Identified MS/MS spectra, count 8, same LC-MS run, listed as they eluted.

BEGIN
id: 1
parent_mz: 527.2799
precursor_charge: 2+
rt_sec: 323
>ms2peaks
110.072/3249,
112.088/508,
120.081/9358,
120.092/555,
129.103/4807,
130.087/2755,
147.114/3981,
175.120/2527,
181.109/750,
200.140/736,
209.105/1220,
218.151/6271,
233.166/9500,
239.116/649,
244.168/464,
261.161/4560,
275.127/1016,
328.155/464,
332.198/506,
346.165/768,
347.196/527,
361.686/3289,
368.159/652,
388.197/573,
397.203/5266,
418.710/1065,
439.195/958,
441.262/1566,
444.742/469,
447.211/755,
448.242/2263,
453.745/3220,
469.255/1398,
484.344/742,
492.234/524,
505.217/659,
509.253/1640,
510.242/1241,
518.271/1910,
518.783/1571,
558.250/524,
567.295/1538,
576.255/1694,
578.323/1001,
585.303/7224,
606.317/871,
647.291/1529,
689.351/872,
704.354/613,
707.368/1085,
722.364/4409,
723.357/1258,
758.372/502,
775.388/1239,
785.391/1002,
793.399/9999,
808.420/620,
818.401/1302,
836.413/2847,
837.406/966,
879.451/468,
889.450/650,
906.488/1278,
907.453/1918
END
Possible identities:
1) FLAHHTEAK: very high
Elemental formula: C48H72N14O13
Precursor mass error: +4.7 ppm
Protein's organism: Acididesulfobacillus acetoxydans
Measured neutral mass: 1052.545 Da
Peak identities:
y(7): 793.399
a(2): 233.166
imm(F): 120.081
y(5): 585.303
y(2): 218.151
y(7)++: 397.203
y(1)-H2O: 129.103
b(2): 261.161
y(6): 722.364
y(1): 147.114
y(6)++: 361.686
imm(H): 110.072
y(8)++: 453.745
b(7): 836.413
y(1)-NH3: 130.087
y(4): 448.242
b(8): 907.453
parent-H2O++: 518.271
a(4): 441.262
y(5)-H2O: 567.295
b(4): 469.255
b(7)-H2O: 818.401
y(8): 906.488
y(7)-H2O: 775.388
int. AH: 209.105
b(6): 707.368
b(7)++: 418.710
int. HH: 275.127
a(5): 578.323
int. HTEA: 439.195
b(6)-H2O: 689.351
b(5): 606.317
int. AHH: 346.165
int. AHHT: 447.211
int. AH-CO: 181.109
y(2)-H2O: 200.140
int. HHTE: 505.217
int. HTE: 368.159
y(8)-NH3: 889.450
int. HT: 239.116
a(7): 808.420
y(6)-H2O: 704.354
y(7)-H2O++: 388.197
y(3): 347.196
b(3): 332.198
y(8)-H2O++: 444.742
a(8): 879.451

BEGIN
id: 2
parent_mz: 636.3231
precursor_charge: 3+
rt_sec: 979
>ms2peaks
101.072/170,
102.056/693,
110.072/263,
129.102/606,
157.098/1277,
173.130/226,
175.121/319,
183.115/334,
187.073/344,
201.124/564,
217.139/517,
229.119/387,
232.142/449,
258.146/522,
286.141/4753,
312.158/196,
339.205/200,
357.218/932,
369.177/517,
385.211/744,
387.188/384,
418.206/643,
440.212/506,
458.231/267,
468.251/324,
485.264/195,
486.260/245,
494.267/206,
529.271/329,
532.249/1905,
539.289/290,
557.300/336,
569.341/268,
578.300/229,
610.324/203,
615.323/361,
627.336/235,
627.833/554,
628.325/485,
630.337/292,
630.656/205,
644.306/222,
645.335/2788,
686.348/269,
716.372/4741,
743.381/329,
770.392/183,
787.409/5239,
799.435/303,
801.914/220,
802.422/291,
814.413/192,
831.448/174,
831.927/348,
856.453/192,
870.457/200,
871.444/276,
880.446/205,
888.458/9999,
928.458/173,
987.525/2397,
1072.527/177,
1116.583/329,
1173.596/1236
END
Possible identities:
1) MIAGHLQEVNQATHAMR: high
Elemental formula: C79H131N27O24S2
Precursor mass error: +9.1 ppm
Protein's organism: Acididesulfobacillus acetoxydans
Measured neutral mass: 1905.947 Da
Peak identities:
y(16)++: 888.458
y(14)-H2O++: 787.409
imm(E): 102.056
a(2): 217.139
y(15)++: 831.927
y(1): 175.121
y(6): 686.348
imm(H): 110.072
parent-NH3+++: 630.656
b(8): 880.446
y(7): 814.413
y(8): 928.458
imm(Q): 101.072
Probable second peptide in the scan: VGEVTAALNGEGR (2+), giving b(2) 157.098, y(2) 232.142, b(3) 286.141, b(4) 385.211, b(5) 486.260, b(6) 557.300, y(6) 645.335, y(11) 1116.583, y(12) 1173.596

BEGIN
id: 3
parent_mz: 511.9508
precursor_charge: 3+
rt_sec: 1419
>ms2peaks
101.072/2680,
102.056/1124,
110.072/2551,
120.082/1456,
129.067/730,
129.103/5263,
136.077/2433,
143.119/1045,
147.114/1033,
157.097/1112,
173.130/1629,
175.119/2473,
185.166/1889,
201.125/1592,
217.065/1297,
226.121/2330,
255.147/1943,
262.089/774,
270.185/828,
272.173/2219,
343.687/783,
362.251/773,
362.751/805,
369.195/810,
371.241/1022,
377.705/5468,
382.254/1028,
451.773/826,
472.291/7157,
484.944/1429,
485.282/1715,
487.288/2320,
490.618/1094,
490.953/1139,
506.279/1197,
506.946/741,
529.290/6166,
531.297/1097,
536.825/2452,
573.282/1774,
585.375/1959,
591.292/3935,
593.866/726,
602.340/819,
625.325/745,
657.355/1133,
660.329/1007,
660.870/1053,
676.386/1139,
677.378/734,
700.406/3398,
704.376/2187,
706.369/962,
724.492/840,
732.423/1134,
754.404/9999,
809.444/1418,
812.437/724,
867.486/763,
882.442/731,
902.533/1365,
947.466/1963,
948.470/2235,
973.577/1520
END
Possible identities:
1) M(ox)NSIVAGLEKIQSK: high
Elemental formula: C65H116N18O22S
Precursor mass error: +4.8 ppm
Protein's organism: Acididesulfobacillus acetoxydans
Measured neutral mass: 1532.831 Da
Peak identities:
y(1)-H2O: 129.103
imm(Q): 101.072
y(10)++: 536.825
y(9)++: 487.288
y(5)-H2O: 585.375
y(9): 973.577
y(8): 902.533
parent-NH3+++: 506.279
parent-CH4SO+++ M+1: 490.953
y(6): 732.423
imm(E): 102.056
parent-CH4SO+++: 490.618
y(1): 147.114
y(8)++: 451.773
b(2): 262.089
Probable second peptide in the scan: RPSYSLQDITVPR (3+), giving y(1) 175.119, y(2) 272.173, y(3) 371.241, y(4) 472.291, b(5) 591.292, y(6) 700.406, b(6) 704.376, b(8) 947.466

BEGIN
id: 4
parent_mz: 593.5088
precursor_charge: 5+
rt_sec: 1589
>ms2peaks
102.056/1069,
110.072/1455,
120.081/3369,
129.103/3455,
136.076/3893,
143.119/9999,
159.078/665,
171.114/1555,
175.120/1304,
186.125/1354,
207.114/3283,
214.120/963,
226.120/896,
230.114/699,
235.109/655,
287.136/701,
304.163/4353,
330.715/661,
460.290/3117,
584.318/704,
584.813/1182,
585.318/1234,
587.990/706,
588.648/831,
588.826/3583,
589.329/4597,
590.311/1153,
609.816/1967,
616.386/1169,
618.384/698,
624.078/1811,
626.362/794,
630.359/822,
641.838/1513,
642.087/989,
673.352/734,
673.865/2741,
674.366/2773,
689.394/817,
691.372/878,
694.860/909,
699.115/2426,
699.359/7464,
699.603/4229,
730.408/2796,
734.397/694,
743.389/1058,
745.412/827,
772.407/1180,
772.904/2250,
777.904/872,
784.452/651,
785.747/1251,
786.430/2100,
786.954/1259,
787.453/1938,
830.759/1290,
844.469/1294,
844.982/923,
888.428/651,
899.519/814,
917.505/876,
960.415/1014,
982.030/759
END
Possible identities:
1) GITEAHGATYEFNIIKGYRPVINDER: high
Elemental formula: C132H203N37O41
Precursor mass error: +4.7 ppm
Protein's organism: Acididesulfobacillus acetoxydans
Measured neutral mass: 2962.508 Da
Peak identities:
a(2): 143.119
y(2): 304.163
imm(Y): 136.076
imm(F): 120.081
y(12)++: 730.408
y(11)++ M+1: 674.366
y(11)++: 673.865
y(10)++: 609.816
y(13)++ M+1: 787.453
b(2): 171.114
imm(H): 110.072
y(1): 175.120
y(13)++: 786.954
y(20)+++: 785.747
imm(E): 102.056
y(15)++: 917.505
y(16)++: 982.030
y(2)-NH3: 287.136
int. GAT: 230.114

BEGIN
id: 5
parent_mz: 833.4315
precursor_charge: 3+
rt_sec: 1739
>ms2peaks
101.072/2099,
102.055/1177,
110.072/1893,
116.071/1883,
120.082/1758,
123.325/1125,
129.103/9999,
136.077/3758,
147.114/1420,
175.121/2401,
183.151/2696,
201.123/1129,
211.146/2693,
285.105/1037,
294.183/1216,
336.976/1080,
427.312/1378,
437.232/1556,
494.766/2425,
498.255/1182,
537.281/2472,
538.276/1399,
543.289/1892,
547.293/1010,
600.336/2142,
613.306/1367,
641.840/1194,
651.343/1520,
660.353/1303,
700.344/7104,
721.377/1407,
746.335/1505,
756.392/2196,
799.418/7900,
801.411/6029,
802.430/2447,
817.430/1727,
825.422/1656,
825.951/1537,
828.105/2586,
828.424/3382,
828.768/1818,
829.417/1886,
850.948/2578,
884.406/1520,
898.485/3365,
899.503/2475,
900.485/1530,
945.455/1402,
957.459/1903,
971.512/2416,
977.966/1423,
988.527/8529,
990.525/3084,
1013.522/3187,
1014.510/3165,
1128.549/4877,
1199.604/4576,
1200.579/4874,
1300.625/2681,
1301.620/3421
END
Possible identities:
1) KGIKFQNGDPLTADDVVYTFNR: high
Elemental formula: C112H172N30O35
Precursor mass error: +5.0 ppm
Protein's organism: Acididesulfobacillus acetoxydans
Measured neutral mass: 2497.273 Da
Peak identities:
b(9): 988.527
y(6): 799.418
y(5): 700.344
y(9): 1128.549
imm(Y): 136.077
y(11) M+1: 1301.620
y(7): 898.485
y(8): 1013.522
y(11): 1300.625
y(4): 537.281
b(9)++: 494.766
b(9)-NH3: 971.512
y(1): 175.121
imm(Q): 101.072
b(10)++: 543.289
imm(F): 120.082
b(4): 427.312
b(12)-NH3++: 641.840
y(8)-H2O++: 498.255

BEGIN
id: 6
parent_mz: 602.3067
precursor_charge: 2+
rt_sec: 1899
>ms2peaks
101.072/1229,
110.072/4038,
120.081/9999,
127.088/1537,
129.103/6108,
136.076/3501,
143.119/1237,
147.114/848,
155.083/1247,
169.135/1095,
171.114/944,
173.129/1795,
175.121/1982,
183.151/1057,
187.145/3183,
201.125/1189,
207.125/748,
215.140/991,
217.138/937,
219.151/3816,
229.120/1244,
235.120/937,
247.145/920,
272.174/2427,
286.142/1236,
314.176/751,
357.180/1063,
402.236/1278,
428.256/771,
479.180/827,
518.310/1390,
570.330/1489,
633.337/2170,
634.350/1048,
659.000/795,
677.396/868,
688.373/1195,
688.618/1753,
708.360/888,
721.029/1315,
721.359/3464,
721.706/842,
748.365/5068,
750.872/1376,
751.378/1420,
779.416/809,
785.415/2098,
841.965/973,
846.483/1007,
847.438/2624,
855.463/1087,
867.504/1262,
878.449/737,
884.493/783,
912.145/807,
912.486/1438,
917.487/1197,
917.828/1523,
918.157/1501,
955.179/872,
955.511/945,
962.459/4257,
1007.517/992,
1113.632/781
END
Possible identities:
1) AGLDVDDFVPR: very high
Elemental formula: C53H82N14O18
Precursor mass error: +4.7 ppm
Protein's organism: Acididesulfobacillus acetoxydans
Measured neutral mass: 1202.599 Da
Peak identities:
imm(F): 120.081
y(6): 748.365
y(8): 962.459
y(7): 847.438
y(2): 272.174
y(5): 633.337
y(1): 175.121
y(4): 518.310
int. GLD: 286.142
a(2): 101.072
b(4): 357.180

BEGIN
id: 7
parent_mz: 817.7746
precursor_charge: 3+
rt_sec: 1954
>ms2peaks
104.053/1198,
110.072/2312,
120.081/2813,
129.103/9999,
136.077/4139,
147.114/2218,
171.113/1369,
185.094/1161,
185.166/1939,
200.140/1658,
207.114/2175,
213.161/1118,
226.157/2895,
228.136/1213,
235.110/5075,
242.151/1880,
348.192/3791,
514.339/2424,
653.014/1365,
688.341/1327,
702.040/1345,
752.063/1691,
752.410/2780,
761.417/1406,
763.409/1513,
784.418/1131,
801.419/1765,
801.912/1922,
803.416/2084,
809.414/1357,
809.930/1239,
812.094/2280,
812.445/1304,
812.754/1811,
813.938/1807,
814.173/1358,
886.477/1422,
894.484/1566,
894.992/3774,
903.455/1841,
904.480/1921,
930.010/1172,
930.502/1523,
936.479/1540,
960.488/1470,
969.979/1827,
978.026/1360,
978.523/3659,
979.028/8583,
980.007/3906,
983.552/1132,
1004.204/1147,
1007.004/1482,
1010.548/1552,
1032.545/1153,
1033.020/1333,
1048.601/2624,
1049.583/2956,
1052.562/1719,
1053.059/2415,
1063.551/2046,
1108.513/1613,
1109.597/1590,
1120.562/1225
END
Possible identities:
1) TPKLDELEHGPWPSFVTEIKK: high
Elemental formula: C114H175N27O33
Precursor mass error: +7.1 ppm
Protein's organism: Acididesulfobacillus acetoxydans
Measured neutral mass: 2450.302 Da
Peak identities:
y(1)-H2O: 129.103
imm(F): 120.081
y(9): 1048.601
imm(H): 110.072
parent-NH3+++: 812.094
y(1): 147.114
b(9): 1063.551
y(13)++: 763.409
a(2): 171.113
b(10): 1120.562

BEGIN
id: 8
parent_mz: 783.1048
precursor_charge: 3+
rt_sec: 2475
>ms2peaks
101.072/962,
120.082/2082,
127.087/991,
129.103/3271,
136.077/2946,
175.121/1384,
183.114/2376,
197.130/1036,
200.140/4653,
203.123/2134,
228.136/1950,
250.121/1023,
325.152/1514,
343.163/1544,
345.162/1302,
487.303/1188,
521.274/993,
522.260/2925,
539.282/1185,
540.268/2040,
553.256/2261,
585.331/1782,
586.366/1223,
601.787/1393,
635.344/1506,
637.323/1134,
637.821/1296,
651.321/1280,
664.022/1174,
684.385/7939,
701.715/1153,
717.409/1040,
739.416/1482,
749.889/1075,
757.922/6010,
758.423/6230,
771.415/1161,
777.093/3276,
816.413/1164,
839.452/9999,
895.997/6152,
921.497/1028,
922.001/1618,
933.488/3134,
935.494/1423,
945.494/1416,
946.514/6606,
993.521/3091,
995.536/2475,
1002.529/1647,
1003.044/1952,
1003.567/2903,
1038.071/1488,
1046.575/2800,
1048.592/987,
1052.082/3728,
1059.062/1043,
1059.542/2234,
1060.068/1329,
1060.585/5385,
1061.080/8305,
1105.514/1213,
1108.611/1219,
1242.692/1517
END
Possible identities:
1) QVDLTLYFPTPNAAGLAPFRR: high
Elemental formula: C109H167N29O29
Precursor mass error: +18.8 ppm
Protein's organism: Acididesulfobacillus acetoxydans
Measured neutral mass: 2346.293 Da
Peak identities:
y(15)++: 839.452
y(19)++ M+1: 1061.080
y(13)++: 684.385
y(17)++: 946.514
y(14)++ M+1: 758.423
y(16)++: 895.997
y(14)++: 757.922
y(19)++: 1060.585
a(2): 200.140
y(19)-NH3++: 1052.082
parent-H2O+++: 777.093
imm(Y): 136.077
b(9)-H2O: 1059.542
imm(F): 120.082
b(5)-NH3: 540.268
y(18)++: 1003.044
b(2): 228.136
y(11)++: 585.331
b(3): 343.163
b(3)-H2O: 325.152
y(1): 175.121
b(5)-H2O: 539.282
b(7)-NH3: 816.413
a(1): 101.072
Probable second peptide in the scan: MVNIAMHGHNPVLSEMVVAAAR (3+), giving b(3) 345.162, y(5) 487.303, y(6) 586.366, y(7) 717.409, y(9) 933.488, y(10) 1046.575, b(10) 1105.514, y(12) 1242.692

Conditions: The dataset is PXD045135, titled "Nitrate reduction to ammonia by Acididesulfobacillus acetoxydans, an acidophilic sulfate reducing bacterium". Derived from Acididesulfobacillus acetoxydans. Experimental condition: strain: DSM 29876; material: cells; medium: anoxic basal medium with glycerol and yeast extract; time: mid-exponential phase; treatment: sulfate as electron acceptor (20 mM sulfate). For digestion, trypsin was used. Spectra were recorded on Orbitrap Exploris 480 using HCD fragmentation.